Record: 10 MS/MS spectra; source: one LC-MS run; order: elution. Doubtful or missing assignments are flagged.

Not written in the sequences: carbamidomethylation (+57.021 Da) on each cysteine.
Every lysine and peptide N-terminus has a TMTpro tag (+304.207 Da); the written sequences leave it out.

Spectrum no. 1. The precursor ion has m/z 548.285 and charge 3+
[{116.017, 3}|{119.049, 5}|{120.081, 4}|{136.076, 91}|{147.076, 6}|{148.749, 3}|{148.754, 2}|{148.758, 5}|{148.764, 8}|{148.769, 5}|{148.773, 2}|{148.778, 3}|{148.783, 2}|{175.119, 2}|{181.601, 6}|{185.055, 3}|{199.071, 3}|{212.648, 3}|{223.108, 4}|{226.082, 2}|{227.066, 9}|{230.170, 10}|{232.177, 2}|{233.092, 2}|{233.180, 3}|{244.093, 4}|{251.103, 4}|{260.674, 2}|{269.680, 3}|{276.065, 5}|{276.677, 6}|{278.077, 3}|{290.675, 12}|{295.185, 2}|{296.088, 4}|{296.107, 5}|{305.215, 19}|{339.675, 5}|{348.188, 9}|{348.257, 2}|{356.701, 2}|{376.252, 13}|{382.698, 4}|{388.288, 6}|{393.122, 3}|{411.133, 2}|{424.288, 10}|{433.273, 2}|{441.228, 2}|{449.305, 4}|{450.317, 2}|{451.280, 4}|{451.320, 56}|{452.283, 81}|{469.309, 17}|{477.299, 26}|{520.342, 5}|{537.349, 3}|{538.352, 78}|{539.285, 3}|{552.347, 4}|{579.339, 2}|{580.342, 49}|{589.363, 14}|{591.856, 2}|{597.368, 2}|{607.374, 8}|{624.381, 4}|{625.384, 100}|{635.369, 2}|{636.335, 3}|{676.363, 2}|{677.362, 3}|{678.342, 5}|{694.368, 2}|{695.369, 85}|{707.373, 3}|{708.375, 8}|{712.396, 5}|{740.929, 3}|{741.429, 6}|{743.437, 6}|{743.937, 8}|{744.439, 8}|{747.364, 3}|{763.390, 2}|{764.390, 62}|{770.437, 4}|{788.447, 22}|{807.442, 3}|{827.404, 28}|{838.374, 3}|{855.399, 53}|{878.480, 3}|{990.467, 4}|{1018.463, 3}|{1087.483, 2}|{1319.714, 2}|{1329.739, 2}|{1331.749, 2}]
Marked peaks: y1+ +K at 451.320; y2+ +S at 538.352; y2++ at 269.680; y3+ +S at 625.384; y4+ +Y at 788.447; b1+ +F at 452.283; b2+ +Q at 580.342; b3+ +D at 695.369; b4+ +C at 855.399; b5+ +Y at 1018.463; y2-H2O+ at 520.342; y2-H2O++ at 260.674; y3-H2O+ at 607.374; y4-H2O+ at 770.437; b3-H2O+ at 677.362; b3-NH3+ at 678.342; b4-NH3+ at 838.374; b6-H2O+ at 1087.483; a1+ at 424.288; a2+ at 552.347; a4+ at 827.404; a5+ at 990.467; internal-YS-CO at 223.108; internal-YS-H2O at 233.092; internal-QD at 244.093; internal-YS at 251.103; internal-DC at 276.065; internal-CYS-H2O at 393.122; internal-CYS at 411.133; imm(F) at 120.081; imm(Y) at 136.076; whole tag at 305.215
Proposed sequence: FQDCYSSK
Estimated confidence: very strong
Other candidates: -
Calculated mass: 1641.8318 Da
Share of listed intensity explained: 66%
Bond coverage: 7 of 7
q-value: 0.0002
Stretches of unproven order: none

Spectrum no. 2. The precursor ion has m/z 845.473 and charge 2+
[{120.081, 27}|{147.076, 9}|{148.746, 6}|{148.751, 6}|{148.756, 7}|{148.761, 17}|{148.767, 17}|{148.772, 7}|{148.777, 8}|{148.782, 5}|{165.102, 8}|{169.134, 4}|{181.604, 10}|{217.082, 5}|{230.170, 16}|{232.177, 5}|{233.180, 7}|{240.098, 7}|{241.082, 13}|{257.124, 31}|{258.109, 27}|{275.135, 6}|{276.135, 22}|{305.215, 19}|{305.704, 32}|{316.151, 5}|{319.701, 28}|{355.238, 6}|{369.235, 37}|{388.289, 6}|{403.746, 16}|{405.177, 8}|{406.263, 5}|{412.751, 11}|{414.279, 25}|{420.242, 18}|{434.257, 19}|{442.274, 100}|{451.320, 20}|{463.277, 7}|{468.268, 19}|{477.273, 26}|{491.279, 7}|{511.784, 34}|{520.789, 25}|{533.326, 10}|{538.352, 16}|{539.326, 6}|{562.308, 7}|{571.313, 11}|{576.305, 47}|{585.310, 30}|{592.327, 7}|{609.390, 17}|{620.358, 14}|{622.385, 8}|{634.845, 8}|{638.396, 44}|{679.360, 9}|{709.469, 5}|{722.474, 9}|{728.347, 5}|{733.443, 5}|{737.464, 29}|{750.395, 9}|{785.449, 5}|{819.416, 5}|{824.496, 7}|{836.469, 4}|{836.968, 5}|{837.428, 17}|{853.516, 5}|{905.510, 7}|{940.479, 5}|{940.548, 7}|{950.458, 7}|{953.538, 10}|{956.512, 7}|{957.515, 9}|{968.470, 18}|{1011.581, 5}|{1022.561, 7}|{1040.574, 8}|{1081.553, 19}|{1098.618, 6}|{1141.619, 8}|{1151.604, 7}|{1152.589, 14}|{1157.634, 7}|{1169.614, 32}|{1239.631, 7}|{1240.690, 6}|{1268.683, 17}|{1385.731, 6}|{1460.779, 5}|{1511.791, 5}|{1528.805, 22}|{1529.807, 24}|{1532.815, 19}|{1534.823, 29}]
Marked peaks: y1+ +K at 451.320; y2+ +S at 538.352; y3+ +A at 609.390; y4+ +L at 722.474; y5+ +M at 853.516; y6+ +S at 940.548; y7+ +A at 1011.581; y8+ +S at 1098.618; b1+ +D at 420.242; b2+ +A at 491.279; b3+ +T at 592.327; b4+ +S at 679.360; b5+ +A at 750.395; b6+ +S at 837.428; b7+ +M at 968.470; b8+ +L at 1081.553; b9+ +A at 1152.589; b10+ +S at 1239.631; b6-H2O+ at 819.416; b7-H2O+ at 950.458; a7+ at 940.479; prec-H2O++ at 836.469; whole tag at 305.215; prec-H2O++ isotope at 836.968
Proposed sequence: DATSASMLASK
Estimated confidence: very strong
Other candidates: -
Calculated mass: 1688.9264 Da
Share of listed intensity explained: 18%
Bond coverage: 10 of 10
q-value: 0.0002
Stretches of unproven order: none

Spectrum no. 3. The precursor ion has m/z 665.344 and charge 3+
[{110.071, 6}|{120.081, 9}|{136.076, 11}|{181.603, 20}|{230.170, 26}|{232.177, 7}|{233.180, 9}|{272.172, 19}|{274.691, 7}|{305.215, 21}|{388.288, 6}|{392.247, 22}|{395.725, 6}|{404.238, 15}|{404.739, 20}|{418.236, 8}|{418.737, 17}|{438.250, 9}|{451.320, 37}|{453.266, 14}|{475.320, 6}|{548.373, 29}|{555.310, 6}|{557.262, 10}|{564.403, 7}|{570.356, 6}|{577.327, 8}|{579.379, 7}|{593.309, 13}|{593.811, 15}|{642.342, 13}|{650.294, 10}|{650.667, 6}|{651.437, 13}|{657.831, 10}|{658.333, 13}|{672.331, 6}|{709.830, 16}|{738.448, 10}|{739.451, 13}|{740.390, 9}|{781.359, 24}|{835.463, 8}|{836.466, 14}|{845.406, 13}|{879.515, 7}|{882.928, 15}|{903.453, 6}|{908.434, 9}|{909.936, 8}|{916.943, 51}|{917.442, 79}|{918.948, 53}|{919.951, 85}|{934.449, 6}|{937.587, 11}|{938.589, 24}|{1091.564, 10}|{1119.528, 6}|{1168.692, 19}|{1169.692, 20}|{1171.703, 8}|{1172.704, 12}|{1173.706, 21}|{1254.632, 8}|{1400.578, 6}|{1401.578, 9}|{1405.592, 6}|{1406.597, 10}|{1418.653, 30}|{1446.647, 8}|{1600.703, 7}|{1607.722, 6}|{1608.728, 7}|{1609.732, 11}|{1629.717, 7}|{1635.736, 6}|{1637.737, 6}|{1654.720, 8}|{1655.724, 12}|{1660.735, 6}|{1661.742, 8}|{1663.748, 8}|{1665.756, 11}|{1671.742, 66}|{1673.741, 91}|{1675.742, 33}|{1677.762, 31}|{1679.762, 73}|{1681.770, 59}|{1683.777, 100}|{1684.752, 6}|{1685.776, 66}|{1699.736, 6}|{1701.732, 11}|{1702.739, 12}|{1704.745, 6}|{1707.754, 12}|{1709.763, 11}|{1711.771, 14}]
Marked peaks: none
Proposed sequence: no peptide assigned

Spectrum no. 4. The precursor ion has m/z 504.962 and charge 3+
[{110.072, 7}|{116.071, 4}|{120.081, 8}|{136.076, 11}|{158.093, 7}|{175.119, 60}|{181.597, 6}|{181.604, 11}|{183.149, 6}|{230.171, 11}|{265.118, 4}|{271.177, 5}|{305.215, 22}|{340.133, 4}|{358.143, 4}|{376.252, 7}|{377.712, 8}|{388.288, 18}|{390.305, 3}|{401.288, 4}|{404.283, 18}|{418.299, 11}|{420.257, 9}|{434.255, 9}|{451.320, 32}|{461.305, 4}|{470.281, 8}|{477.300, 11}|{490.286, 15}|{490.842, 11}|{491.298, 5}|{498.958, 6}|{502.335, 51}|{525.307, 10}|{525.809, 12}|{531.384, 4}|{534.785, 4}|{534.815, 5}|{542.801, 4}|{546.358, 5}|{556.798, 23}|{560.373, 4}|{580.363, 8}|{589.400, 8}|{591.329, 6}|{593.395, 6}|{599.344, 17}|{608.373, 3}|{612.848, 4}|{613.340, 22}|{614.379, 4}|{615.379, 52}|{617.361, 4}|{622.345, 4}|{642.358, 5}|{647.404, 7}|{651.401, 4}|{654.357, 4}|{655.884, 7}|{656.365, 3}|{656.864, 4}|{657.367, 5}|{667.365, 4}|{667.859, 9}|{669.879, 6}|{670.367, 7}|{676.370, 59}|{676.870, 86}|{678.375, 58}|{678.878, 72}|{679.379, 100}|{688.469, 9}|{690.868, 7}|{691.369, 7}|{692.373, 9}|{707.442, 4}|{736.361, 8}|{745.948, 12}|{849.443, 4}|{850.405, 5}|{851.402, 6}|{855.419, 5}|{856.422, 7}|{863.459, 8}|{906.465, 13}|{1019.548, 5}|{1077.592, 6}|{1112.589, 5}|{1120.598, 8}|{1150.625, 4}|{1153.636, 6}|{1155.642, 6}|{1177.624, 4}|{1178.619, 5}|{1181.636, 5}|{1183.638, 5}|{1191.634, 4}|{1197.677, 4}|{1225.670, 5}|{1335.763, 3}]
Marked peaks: y1+ +R at 175.119; y3+ +LI at 401.288; y4+ +T at 502.335; b1+ +A at 376.252; b2+ +T at 477.300; b4+ +LG at 647.404; b8+ at 1112.589; b9+ +L at 1225.670; y1-NH3+ at 158.093; y2-NH3+ at 271.177; y6-NH3+ at 736.361; y7-NH3+ at 849.443; y8-NH3+ at 906.465; y9-NH3+ at 1019.548; y10-NH3+ at 1120.598; a9+ at 1197.677; prec-H2O+++ at 498.958; whole tag at 305.215
Proposed sequence: ATLGINDTLIR with a sodium ion in place of a proton (+21.982 Da) (unlocalised)
Estimated confidence: strong
Other candidates: -

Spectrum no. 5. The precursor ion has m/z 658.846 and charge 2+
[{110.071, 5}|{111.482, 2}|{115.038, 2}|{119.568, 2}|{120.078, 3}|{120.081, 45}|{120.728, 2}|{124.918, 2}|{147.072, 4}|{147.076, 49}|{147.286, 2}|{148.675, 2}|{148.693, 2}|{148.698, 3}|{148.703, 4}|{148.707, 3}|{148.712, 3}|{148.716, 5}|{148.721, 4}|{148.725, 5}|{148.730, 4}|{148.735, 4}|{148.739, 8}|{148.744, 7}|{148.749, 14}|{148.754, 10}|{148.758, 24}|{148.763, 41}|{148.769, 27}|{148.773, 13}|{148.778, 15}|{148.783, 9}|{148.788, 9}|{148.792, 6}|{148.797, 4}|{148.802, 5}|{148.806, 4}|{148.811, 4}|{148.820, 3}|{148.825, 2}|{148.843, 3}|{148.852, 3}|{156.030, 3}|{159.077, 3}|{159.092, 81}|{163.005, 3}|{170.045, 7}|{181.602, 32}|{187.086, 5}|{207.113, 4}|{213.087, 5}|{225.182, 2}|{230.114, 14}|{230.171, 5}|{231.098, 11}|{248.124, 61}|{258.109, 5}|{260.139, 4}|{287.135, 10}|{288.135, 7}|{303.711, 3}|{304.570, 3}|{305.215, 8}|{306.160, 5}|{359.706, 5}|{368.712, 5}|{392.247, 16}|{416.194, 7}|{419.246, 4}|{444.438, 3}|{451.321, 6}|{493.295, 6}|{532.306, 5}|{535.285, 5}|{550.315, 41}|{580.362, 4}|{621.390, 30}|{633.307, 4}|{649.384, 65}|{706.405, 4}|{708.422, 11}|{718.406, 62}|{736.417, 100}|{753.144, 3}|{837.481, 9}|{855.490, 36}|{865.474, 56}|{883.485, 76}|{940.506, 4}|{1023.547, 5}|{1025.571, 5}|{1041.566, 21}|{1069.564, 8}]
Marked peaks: y1+ +Q at 147.076; y2+ +T at 248.124; b1+ +S at 392.247; b2+ +T at 493.295; b3+ +G at 550.315; b4+ +V at 649.384; b5+ +S at 736.417; b6+ +F at 883.485; b7+ +W at 1069.564; y2-H2O+ at 230.114; y2-NH3+ at 231.098; y3-H2O+ at 416.194; b3-H2O+ at 532.306; b5-H2O+ at 718.406; b6-H2O+ at 865.474; a4+ at 621.390; a5+ at 708.422; a6+ at 855.490; a7+ at 1041.566; internal-TG at 159.077; internal-WT-CO at 260.139; internal-WT at 288.135; imm(F) at 120.081; imm(W) at 159.092; whole tag at 305.215
Proposed sequence: STGVSFWTQ
Estimated confidence: very strong
Other candidates: -
Calculated mass: 1315.6733 Da
Share of listed intensity explained: 65%
Bond coverage: 8 of 8
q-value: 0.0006
Stretches of unproven order: none

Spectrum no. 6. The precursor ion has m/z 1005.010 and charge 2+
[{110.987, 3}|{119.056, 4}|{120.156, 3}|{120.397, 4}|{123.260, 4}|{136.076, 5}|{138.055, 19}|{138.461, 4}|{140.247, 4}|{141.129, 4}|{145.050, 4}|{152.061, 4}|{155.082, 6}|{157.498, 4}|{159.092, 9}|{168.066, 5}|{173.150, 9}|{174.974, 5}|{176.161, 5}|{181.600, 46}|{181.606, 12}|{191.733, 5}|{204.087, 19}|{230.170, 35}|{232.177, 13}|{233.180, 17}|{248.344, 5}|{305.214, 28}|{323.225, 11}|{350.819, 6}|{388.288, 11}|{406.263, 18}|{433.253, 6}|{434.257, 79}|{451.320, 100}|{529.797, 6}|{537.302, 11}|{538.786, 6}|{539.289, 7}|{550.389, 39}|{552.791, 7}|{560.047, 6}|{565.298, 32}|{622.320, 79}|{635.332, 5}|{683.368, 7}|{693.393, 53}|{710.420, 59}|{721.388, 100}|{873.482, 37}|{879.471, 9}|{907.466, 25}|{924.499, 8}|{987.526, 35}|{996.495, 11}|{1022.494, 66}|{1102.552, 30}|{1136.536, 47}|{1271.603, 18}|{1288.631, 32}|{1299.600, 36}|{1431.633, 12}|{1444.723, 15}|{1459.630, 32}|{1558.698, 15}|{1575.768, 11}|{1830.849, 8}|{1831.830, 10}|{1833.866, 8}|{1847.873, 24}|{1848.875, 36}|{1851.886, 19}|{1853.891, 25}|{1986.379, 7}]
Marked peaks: y1+ +K at 451.320; y2+ +V at 550.389; y3+ +C at 710.420; y4+ +Y at 873.482; y5+ +N at 987.526; y6+ +D at 1102.552; y7+ +W at 1288.631; y9+ +GV at 1444.723; y10+ +M at 1575.768; b1+ +E at 434.257; b2+ +M at 565.298; b3+ +G at 622.320; b4+ +V at 721.388; b5+ +W at 907.466; b6+ +D at 1022.494; b7+ +N at 1136.536; b8+ +Y at 1299.600; b9+ +C at 1459.630; b10+ +V at 1558.698; y3-NH3+ at 693.393; y7-NH3+ at 1271.603; a1+ at 406.263; a2+ at 537.302; a5+ at 879.471; a9+ at 1431.633; prec-NH3++ at 996.495; imm(Y) at 136.076; imm(W) at 159.092; whole tag at 305.214
Proposed sequence: EMGVWDNYCVK
Estimated confidence: very strong
Other candidates: -
Calculated mass: 2008.0043 Da
Share of listed intensity explained: 69%
Bond coverage: 10 of 10
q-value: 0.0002
Stretches of unproven order: none

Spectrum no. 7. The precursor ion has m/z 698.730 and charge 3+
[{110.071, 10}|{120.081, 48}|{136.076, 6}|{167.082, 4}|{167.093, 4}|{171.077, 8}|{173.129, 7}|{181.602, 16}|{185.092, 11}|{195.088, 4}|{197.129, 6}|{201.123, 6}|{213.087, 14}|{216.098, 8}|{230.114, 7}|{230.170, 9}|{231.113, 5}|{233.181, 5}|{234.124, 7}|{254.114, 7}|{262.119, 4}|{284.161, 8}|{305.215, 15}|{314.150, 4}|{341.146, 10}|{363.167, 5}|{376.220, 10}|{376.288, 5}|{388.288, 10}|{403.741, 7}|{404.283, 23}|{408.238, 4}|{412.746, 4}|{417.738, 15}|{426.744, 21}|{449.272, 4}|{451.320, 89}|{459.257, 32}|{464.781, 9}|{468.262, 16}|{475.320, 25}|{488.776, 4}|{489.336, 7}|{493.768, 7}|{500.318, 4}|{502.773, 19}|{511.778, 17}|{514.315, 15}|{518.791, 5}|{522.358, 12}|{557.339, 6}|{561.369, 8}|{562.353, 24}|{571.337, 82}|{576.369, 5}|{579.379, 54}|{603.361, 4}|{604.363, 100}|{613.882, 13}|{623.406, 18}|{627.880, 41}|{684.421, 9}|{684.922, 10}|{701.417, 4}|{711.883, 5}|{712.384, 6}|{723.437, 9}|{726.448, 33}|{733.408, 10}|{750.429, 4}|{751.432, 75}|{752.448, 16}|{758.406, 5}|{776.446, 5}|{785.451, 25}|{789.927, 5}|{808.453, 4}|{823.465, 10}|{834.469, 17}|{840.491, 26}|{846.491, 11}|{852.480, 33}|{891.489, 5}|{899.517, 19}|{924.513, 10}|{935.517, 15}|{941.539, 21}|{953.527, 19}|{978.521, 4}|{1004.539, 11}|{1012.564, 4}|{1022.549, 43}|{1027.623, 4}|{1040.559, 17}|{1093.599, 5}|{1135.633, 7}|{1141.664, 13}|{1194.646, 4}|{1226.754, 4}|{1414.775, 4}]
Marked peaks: y1+ +K at 451.320; y2+ +Q at 579.379; y3+ +F at 726.448; y4+ +N at 840.491; y5+ +T at 941.539; y7+ +SL at 1141.664; y7++ at 571.337; b1+ +V at 404.283; b2+ +A at 475.320; b3+ +E at 604.363; b4+ +F at 751.432; b5+ +T at 852.480; b6+ +T at 953.527; b7+ +S at 1040.559; y2-H2O+ at 561.369; y2-NH3+ at 562.353; y4-NH3+ at 823.465; y5-NH3+ at 924.513; b5-H2O+ at 834.469; b6-H2O+ at 935.517; b7-H2O+ at 1022.549; b8-H2O+ at 1135.633; a1+ at 376.288; a3+ at 576.369; a4+ at 723.437; a7+ at 1012.564; internal-SL-CO at 173.129; internal-SL at 201.123; internal-TN at 216.098; internal-NF-CO at 234.124; internal-NF at 262.119; internal-TNF at 363.167; imm(F) at 120.081; whole tag at 305.215
Proposed sequence: VAEFTTSLTNFQK
Estimated confidence: very strong
Other candidates: -
Calculated mass: 2093.1654 Da
Share of listed intensity explained: 58%
Bond coverage: 12 of 12
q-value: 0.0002
Stretches of unproven order: none

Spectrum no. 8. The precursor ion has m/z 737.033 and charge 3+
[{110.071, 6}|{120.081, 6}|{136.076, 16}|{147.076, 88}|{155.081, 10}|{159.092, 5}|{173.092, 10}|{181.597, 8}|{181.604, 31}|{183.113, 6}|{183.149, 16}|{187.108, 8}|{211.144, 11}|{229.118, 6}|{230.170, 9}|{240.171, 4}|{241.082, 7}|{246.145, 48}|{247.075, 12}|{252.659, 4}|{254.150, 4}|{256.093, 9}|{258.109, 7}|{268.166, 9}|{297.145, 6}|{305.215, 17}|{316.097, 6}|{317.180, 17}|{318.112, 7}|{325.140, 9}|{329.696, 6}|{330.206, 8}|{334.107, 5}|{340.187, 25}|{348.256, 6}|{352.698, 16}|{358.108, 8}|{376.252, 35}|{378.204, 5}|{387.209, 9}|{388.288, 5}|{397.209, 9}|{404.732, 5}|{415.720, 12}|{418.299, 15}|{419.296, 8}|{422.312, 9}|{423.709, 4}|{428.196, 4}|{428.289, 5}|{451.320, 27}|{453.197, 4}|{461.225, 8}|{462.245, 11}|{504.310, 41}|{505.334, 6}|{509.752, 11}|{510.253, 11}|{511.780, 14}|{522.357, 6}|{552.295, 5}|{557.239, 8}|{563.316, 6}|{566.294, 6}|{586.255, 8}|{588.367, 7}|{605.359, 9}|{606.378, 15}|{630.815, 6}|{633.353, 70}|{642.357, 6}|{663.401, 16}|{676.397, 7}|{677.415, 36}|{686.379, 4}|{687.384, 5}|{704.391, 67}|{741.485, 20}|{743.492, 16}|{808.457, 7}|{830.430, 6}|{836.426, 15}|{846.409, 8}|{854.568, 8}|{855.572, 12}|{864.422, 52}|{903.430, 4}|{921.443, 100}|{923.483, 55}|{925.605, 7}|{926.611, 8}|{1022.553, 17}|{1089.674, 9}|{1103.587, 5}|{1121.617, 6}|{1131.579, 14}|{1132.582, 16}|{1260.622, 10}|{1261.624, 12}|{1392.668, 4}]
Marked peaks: y1+ +Q at 147.076; y2+ +V at 246.145; b1+ +A at 376.252; b2+ +Q at 504.310; b3+ +E at 633.353; b4+ +A at 704.391; b5+ +C at 864.422; b6+ +G at 921.443; b8+ +PL at 1131.579; b9+ +E at 1260.622; y2-NH3+ at 229.118; b4-H2O+ at 686.379; b5-H2O+ at 846.409; b6-H2O+ at 903.430; a1+ at 348.256; a3+ at 605.359; a4+ at 676.397; a5+ at 836.426; a8+ at 1103.587; internal-GPL at 268.166; internal-MDS-H2O at 316.097; internal-MDS at 334.107; internal-PLE at 340.187; internal-GPLE at 397.209; internal-CGPL at 428.196; internal-PLEMD at 586.255; whole tag at 305.215; b8+ isotope at 1132.582; b9+ isotope at 1261.624
Proposed sequence: AQEACGPLEMDSALSVVQ
Estimated confidence: very strong
Other candidates: -
Calculated mass: 2208.0727 Da
Share of listed intensity explained: 49%
Bond coverage: 10 of 17
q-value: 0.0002
Stretches of unproven order: P7-L8, M10-V16

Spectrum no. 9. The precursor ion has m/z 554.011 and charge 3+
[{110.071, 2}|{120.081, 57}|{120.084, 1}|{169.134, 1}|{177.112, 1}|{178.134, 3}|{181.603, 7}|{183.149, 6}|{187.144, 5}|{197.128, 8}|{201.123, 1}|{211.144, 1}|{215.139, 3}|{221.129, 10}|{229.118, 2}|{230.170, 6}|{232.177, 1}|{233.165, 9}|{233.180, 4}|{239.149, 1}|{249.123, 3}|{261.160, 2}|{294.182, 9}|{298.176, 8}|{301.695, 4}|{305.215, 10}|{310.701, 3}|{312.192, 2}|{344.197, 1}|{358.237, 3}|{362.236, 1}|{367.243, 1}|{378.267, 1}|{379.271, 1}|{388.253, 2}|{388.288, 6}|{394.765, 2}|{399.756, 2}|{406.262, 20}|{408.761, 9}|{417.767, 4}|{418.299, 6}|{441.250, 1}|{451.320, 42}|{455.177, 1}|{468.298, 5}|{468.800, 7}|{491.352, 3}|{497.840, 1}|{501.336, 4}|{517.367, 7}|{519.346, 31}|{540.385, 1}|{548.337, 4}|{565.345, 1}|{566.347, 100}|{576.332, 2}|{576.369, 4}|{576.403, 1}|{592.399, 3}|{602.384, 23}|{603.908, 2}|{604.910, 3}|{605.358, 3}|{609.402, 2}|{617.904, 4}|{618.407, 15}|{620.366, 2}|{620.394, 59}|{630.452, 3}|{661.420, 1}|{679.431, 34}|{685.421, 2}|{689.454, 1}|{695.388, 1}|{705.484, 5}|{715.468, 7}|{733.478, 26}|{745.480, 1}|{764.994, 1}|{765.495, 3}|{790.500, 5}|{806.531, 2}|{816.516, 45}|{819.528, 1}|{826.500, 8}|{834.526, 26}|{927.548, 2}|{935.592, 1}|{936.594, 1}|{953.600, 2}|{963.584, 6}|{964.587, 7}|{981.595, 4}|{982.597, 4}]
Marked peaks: y1+ +K at 451.320; y2+ +D at 566.347; y3+ +I at 679.431; y4+ +F at 826.500; y5+ +T at 927.548; b1+ +T at 406.262; b2+ +I at 519.346; b3+ +T at 620.394; b4+ +L at 733.478; b5+ +T at 834.526; b6+ +F at 981.595; y3-H2O+ at 661.420; b2-H2O+ at 501.336; b3-H2O+ at 602.384; b4-H2O+ at 715.468; b5-H2O+ at 816.516; b6-H2O+ at 963.584; a1+ at 378.267; a2+ at 491.352; a3+ at 592.399; a4+ at 705.484; a5+ at 806.531; a6+ at 953.600; prec-NH3+++ at 548.337; internal-IT-CO at 187.144; internal-IT-H2O at 197.128; internal-ID-CO at 201.123; internal-IT at 215.139; internal-TF-CO at 221.129; internal-ID at 229.118; internal-FI-CO at 233.165; internal-TF at 249.123; internal-FI at 261.160; imm(F) at 120.081; whole tag at 305.215; b6-H2O+ isotope at 964.587; b6+ isotope at 982.597
Proposed sequence: TITLTFIDK
Estimated confidence: very strong
Other candidates: -
Calculated mass: 1659.0104 Da
Share of listed intensity explained: 76%
Bond coverage: 8 of 8
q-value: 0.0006
Stretches of unproven order: none

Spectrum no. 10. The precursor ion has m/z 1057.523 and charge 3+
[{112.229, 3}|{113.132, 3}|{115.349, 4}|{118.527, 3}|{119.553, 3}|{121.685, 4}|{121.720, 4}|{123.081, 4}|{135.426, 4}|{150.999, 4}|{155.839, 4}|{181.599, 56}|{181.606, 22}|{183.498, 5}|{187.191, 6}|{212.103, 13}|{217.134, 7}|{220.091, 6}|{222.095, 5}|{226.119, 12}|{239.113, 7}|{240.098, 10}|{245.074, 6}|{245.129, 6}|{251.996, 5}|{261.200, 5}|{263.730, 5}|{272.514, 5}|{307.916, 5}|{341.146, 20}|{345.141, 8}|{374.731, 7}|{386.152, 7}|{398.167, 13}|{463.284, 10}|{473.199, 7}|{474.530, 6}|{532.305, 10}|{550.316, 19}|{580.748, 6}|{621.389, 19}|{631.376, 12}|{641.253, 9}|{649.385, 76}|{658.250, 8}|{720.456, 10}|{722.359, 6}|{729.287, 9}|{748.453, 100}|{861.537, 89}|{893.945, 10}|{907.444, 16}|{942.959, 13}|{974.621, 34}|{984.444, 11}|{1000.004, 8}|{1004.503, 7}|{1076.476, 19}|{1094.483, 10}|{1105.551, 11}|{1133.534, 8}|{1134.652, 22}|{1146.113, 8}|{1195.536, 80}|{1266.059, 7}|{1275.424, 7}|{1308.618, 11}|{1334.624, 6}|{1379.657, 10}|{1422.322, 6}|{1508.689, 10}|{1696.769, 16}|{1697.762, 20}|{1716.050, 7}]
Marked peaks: y5+ at 641.253; y8+ +PFV at 984.444; y10+ +PN at 1195.536; y11+ +I at 1308.618; y12+ +A at 1379.657; y13+ +E at 1508.689; y15+ +GM at 1696.769; b2+ +GT at 463.284; b3+ +S at 550.316; b4+ +V at 649.385; b5+ +V at 748.453; b6+ +L at 861.537; b7+ +I at 974.621; b8+ +C at 1134.652; b3-H2O+ at 532.305; b4-H2O+ at 631.376; a4+ at 621.389; a5+ at 720.456; internal-PN at 212.103; internal-PF-CO at 217.134; internal-PQ at 226.119; internal-PF at 245.129; internal-PQD at 341.146; internal-CPQ at 386.152; internal-PQDG at 398.167; internal-PQDGME at 658.250; y15+ isotope at 1697.762
Proposed sequence: GTSVVLICPQDGMEAIPNPFVQQQDT, carrying a sodium ion in place of a proton (+21.982 Da) at an undetermined site
Estimated confidence: strong
Other candidates: -

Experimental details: Organism(s): Mus musculus. The study develops a luminescence-based high-throughput assay for GLUT4 translocation and identifies a small-molecule insulin sensitizer that acts through Unc119 proteins, independently of PPAR. Proteomics samples were TMTpro 16-plex labelled, pooled and fractionated, so each run holds a mix of conditions. Recorded for this sample: multiplex: pooled TMTpro-16plex channels of mixed experimental conditions. The digestion used trypsin. Instrument used: Orbitrap Eclipse. Fragmentation used: HCD.